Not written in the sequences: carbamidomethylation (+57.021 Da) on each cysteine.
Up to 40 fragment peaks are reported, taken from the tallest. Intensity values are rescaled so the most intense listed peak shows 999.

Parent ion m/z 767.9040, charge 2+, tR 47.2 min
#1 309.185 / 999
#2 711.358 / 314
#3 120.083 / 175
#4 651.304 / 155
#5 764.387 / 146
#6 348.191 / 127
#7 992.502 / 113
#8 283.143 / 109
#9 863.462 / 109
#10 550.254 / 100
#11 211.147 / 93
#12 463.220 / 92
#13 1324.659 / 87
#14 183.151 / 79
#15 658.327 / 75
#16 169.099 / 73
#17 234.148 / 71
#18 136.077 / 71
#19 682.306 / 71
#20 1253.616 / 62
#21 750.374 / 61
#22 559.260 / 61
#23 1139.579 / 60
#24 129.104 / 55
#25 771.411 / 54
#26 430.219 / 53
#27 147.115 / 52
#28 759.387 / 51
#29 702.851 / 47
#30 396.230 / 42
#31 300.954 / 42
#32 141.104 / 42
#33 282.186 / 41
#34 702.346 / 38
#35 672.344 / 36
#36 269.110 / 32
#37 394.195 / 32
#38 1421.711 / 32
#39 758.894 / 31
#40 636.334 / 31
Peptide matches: {"IPANFEVITSN[+0.9840]NSK": "95%"}
Monoisotopic mass: 1533.7675 Da; Matched intensity: 65%; Backbone bonds with an ion: 13 of 13; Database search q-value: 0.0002; Source protein: Catabolite control protein A (ccpA, A0AAW9K3S8); Protein's organism: Carnobacterium maltaromaticum; Order taken from the database: none
Interpreted peaks:
#1 309.185 / 999 none
#2 711.358 / 314 y13++
#3 120.083 / 175 imm. F
#4 651.304 / 155 y6
#5 764.387 / 146 y7
#6 348.191 / 127 y3
#7 992.502 / 113 y9
#8 283.143 / 109 int. PAN
#9 863.462 / 109 y8
#10 550.254 / 100 y5
#11 211.147 / 93 b2
#12 463.220 / 92 y4
#13 1324.659 / 87 y12
#14 183.151 / 79 a2
#15 658.327 / 75 int. PANFEV
#16 169.099 / 73 int. PA
#17 234.148 / 71 y2
#18 136.077 / 71 none
#19 682.306 / 71 none
#20 1253.616 / 62 y11
#21 750.374 / 61 none
#22 559.260 / 61 int. PANFE
#23 1139.579 / 60 y10
#24 129.104 / 55 y1-H2O
#25 771.411 / 54 b7
#26 430.219 / 53 none
#27 147.115 / 52 y1
#28 759.387 / 51 parent-NH3++
#29 702.851 / 47 y13-NH3++
#30 396.230 / 42 b4
#31 300.954 / 42 none
#32 141.104 / 42 int. PA-CO
#33 282.186 / 41 b3
#34 702.346 / 38 y13-H2O++
#35 672.344 / 36 b6
#36 269.110 / 32 none
#37 394.195 / 32 none
#38 1421.711 / 32 y13
#39 758.894 / 31 parent-H2O++
#40 636.334 / 31 none

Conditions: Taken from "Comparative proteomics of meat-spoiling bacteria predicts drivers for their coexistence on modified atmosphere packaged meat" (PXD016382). Sample details: material: bacterial cells; medium: meat simulation medium; time: exponential growth phase. Enzymatic digestion was performed using trypsin. Which instrument and fragmentation? Q Exactive HF-X and HCD.